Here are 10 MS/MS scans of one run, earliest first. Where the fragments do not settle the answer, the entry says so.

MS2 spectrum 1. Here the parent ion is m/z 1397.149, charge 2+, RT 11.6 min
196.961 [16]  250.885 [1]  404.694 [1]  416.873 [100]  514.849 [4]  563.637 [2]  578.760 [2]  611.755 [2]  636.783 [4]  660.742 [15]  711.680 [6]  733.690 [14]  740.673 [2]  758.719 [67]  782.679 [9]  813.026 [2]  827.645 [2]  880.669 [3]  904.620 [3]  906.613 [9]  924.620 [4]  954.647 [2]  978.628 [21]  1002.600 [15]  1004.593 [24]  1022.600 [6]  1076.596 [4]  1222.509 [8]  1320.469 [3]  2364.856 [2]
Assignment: unassigned
Neutral mass: 2792.283 Da

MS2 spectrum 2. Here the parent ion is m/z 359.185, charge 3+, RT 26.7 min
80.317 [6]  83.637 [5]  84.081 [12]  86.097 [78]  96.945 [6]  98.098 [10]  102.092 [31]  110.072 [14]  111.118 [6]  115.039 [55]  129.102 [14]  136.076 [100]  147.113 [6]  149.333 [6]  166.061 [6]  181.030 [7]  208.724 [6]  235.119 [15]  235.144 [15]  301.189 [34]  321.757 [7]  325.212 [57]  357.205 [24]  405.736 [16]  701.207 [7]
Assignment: unidentified
Neutral mass: 1074.533 Da

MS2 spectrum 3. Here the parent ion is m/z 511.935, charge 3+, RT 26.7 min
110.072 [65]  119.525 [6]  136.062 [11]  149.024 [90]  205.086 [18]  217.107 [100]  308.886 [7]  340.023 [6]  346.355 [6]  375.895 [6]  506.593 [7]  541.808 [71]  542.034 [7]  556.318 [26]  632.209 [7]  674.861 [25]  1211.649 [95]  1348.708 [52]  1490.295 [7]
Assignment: ANHEGALREPGNLR
Est. probability: 0.90
Calculated mass: 1532.7808 Da
Explained intensity: 55%
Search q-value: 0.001
Neutral mass: 1532.783 Da
Fragment matches: 110.072: H immonium | 541.808: y(10)++ | 556.318: y(5)+ | 674.861: y(12)++ | 1211.649: y(11)+ | 1348.708: y(12)+

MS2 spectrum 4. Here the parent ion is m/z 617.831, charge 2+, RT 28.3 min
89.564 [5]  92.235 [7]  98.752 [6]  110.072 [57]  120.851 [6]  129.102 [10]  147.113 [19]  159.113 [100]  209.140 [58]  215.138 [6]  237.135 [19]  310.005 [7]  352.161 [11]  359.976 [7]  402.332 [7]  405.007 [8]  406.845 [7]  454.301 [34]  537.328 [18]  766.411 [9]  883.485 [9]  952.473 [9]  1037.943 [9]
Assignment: HVDPAAAIQQGK
Est. probability: 0.60
Neutral mass: 1233.647 Da
Fragment matches: 110.072: H immonium | 129.102: y(1)-H2O+ | 147.113: y(1)+ | 209.140: a(2)+ | 237.135: b(2)+ | 352.161: b(3)+ | 883.485: y(9)+

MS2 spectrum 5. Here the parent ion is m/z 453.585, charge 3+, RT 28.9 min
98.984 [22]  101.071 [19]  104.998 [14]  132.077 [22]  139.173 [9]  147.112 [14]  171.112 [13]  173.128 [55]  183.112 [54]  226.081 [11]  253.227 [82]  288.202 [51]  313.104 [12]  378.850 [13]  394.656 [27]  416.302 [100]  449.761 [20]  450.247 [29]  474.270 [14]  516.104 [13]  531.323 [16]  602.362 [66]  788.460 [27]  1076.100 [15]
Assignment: NQTVQSVADIRK
Est. probability: 0.90
Calculated mass: 1357.7314 Da
Explained intensity: 42%
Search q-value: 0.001
Neutral mass: 1357.733 Da
Fragment matches: 101.071: Q immonium | 147.112: y(1)+ | 226.081: b(2)-NH3+ | 416.302: y(3)+ | 449.761: y(8)-H2O++ | 450.247: y(8)-NH3++ | 531.323: y(4)+ | 602.362: y(5)+ | 788.460: y(7)+

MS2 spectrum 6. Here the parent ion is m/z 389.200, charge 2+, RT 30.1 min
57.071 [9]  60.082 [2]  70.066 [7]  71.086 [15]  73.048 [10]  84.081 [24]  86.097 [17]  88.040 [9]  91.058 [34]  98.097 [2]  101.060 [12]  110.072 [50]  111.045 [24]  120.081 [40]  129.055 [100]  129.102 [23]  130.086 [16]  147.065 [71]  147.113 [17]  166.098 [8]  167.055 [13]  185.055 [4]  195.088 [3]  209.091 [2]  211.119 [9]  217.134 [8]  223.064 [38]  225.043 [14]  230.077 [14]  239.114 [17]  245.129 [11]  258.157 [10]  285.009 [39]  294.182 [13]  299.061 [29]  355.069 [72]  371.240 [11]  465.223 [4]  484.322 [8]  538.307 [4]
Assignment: unidentified
Neutral mass: 776.385 Da

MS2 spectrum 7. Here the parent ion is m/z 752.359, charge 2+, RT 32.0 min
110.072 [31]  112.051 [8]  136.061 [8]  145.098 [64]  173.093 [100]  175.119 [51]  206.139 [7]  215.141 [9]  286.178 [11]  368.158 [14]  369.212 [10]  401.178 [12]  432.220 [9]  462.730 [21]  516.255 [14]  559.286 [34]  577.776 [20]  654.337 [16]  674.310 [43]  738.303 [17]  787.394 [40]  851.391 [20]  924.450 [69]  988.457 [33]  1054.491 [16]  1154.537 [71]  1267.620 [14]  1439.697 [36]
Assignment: TALTEHLDTM[Oxidation]AER
Est. probability: 0.99
Calculated mass: 1502.7035 Da
Explained intensity: 70%
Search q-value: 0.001
Neutral mass: 1502.703 Da
Fragment matches: 110.072: H immonium | 145.098: a(2)+ | 173.093: b(2)+ | 175.119: y(1)+ | 215.141: internal LT | 286.178: b(3)+ | 368.158: internal TEH | 369.212: b(4)-H2O+ | 432.220: b(8)-H2O++ | 559.286: y(5)-CH4SO+ | 674.310: y(6)-CH4SO+ | 738.303: y(6)+ | 787.394: y(7)-CH4SO+ | 851.391: y(7)+ | 924.450: y(8)-CH4SO+ | 988.457: y(8)+

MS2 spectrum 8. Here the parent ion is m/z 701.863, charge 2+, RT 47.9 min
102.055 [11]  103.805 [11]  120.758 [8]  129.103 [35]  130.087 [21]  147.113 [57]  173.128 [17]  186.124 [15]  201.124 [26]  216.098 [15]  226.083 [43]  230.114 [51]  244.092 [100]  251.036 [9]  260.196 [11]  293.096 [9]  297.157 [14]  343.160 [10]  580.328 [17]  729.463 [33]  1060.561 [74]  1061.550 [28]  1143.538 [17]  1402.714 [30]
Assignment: ENVTDDLRAELK
Est. probability: 0.90
Calculated mass: 1401.7100 Da
Explained intensity: 78%
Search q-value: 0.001
Neutral mass: 1401.711 Da
Fragment matches: 102.055: a(1)+ | 129.103: y(1)-H2O+ | 130.087: y(1)-NH3+ | 147.113: y(1)+ | 173.128: internal VT-CO | 201.124: internal VT | 216.098: a(2)+ | 226.083: b(2)-H2O+ | 244.092: b(2)+ | 260.196: y(2)+ | 343.160: b(3)+ | 580.328: y(10)++ | 729.463: y(6)+ | 1060.561: y(9)+ | 1143.538: b(10)+ | 1402.714: precursor+

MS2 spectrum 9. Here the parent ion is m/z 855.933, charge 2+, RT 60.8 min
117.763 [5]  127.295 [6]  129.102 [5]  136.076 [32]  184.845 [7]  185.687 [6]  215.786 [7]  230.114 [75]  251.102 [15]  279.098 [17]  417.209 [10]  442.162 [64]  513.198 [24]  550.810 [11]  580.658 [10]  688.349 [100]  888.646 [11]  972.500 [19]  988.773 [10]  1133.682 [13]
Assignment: DYYAILGVQPTDDLK
Est. probability: 0.90
Calculated mass: 1709.8512 Da
Explained intensity: 62%
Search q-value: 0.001
Neutral mass: 1709.851 Da
Fragment matches: 129.102: y(1)-H2O+ | 136.076: Y immonium | 251.102: a(2)+ | 279.098: b(2)+ | 442.162: b(3)+ | 513.198: b(4)+ | 688.349: y(6)+ | 972.500: y(9)+

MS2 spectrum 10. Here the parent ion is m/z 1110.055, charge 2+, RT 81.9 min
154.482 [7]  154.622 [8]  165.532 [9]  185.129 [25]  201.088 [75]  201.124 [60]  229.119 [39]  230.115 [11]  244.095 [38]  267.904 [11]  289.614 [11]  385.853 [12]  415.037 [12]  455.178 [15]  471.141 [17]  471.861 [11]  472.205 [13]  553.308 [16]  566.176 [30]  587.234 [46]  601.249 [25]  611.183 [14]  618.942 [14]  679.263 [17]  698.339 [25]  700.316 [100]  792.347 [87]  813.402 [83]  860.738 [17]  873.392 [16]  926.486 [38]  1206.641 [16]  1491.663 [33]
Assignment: IDNEEVLIM[Oxidation]SESDILAIVEA
Est. probability: 0.70
Lower-ranked matches: LDDQEVLIM[Oxidation]SESDILAIVEA (prob. 0.20)
Neutral mass: 2218.095 Da
Fragment matches (top candidate): 185.129: internal LA | 201.088: y(2)-H2O+ | 201.124: a(2)+ | 229.119: b(2)+ | 244.095: internal NE | 455.178: b(4)-NH3+ | 472.205: b(4)+ | 601.249: b(5)+ | 700.316: b(6)+ | 813.402: b(7)+ | 926.486: b(8)+ | 1491.663: b(13)+

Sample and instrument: Proteins were digested with trypsin.